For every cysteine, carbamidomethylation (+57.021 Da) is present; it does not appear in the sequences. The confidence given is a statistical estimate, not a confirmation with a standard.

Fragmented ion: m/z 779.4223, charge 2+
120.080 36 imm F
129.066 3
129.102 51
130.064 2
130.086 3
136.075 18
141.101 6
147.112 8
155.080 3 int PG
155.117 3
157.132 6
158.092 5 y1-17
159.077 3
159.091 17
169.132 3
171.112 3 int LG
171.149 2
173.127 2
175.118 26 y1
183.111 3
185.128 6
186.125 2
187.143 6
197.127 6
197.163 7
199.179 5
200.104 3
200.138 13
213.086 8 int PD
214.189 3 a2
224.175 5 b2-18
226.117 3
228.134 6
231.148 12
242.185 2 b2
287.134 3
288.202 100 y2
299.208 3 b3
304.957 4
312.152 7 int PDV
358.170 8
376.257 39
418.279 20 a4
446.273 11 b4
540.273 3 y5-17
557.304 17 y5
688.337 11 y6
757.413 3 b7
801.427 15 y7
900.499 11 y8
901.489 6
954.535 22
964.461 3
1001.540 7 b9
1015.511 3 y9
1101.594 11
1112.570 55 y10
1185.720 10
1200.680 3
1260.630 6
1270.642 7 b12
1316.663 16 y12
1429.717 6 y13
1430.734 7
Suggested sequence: KLGFPDVIMPGDIR - 0.99
Monoisotopic mass: 1556.8385 Da | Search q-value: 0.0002 | Protein: Dedicator of cytokinesis protein 3 (Dock3, Q8CIQ7) | Protein's organism: Mus musculus

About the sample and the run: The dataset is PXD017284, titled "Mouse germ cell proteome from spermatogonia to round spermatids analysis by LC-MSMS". The biological material was derived from Mus musculus. Protein digestion was performed with trypsin. Instrument: Q Exactive HF, HCD.